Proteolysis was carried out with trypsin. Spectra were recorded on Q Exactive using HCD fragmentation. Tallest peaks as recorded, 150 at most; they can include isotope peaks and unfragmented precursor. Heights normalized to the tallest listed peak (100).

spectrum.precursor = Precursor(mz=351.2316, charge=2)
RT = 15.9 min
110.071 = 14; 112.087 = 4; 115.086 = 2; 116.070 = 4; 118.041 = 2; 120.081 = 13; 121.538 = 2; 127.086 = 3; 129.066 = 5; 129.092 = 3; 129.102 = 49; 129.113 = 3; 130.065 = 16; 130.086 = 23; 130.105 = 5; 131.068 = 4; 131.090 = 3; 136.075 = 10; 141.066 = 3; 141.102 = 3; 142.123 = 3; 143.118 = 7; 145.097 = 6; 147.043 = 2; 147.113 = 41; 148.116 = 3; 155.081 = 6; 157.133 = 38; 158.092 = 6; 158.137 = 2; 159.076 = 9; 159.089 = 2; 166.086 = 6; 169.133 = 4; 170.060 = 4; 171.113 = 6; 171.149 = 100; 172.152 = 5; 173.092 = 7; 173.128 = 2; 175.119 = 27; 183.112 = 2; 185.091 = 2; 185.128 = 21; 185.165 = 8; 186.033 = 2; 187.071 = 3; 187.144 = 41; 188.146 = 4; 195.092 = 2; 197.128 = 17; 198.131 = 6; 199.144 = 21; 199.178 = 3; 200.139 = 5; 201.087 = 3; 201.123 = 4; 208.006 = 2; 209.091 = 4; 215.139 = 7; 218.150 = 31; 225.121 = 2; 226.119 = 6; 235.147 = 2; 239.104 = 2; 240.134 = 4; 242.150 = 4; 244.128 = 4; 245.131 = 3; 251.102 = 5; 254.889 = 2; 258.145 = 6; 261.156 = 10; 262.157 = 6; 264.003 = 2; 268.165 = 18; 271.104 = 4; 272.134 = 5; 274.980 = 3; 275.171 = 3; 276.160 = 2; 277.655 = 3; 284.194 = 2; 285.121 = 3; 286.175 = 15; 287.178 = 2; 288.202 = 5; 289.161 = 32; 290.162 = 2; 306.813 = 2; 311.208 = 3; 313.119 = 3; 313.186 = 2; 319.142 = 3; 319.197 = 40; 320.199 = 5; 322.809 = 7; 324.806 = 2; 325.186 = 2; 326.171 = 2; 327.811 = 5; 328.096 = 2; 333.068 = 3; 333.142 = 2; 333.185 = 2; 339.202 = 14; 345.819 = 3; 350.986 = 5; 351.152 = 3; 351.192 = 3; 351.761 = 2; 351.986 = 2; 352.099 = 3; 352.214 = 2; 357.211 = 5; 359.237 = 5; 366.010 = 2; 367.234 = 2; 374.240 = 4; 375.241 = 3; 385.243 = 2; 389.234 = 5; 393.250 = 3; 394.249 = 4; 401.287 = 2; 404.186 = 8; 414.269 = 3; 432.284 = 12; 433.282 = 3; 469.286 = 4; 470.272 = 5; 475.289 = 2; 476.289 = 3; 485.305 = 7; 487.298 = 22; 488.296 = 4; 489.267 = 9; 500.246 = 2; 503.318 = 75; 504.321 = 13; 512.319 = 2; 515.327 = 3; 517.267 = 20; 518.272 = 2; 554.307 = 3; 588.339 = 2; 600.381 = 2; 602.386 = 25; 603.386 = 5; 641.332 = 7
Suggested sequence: VVALTAK
Estimated confidence: secure
Formula: C32H60N8O9
Theoretical neutral mass: 700.4483 Da
Precursor mass error: +0.5 ppm
Cleavages seen: 6 of 6
Precursor neutral mass: 700.449 Da
Order not shown by the fragments: none
Peak assignments:
y1: 147.11
y2: 218.15
y3: 319.20
y4: 432.28
y5: 503.32
y6: 602.39
b2: 199.14
y1-H2O: 129.10
y1-NH3: 130.09
y2-H2O: 200.14
y2-NH3: 201.12
y4-H2O: 414.27
y5-H2O: 485.31
a2: 171.15
ALT-H2O internal: 268.17
ALT internal: 286.18
ALTA internal: 357.21
VALT internal: 385.24
y1-NH3 isotope: 131.09
y1 isotope: 148.12
a2 isotope: 172.15
ALT internal isotope: 287.18
y3 isotope: 320.20
y5 isotope: 504.32
y6 isotope: 603.39